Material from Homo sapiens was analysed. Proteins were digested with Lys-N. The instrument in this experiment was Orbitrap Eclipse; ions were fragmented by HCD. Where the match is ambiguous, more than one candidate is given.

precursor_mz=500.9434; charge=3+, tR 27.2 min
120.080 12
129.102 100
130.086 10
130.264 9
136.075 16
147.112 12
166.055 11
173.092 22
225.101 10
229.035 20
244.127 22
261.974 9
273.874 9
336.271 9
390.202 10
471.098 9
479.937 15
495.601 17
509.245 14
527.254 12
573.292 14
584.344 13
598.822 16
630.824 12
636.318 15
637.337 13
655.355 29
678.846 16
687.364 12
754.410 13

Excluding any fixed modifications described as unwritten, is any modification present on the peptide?
Nope.

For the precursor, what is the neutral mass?
It is 1499.808 Da, since (m/z − 1.00728) × 3 gives that value.

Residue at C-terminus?
The residue is lysine (K).

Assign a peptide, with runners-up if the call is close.
KQVLDYVKEGGHK (almost certain, 98%)

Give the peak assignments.
b2-H2O^2 = 120.08; y1-H2O = 129.10; y1-NH3 = 130.09; immonium Y = 136.08; y1 = 147.11; y5-H2O = 509.25; y5 = 527.25; y10^2 = 573.29; b5 = 584.34; y6-H2O = 637.34; y6 = 655.36; y7 = 754.41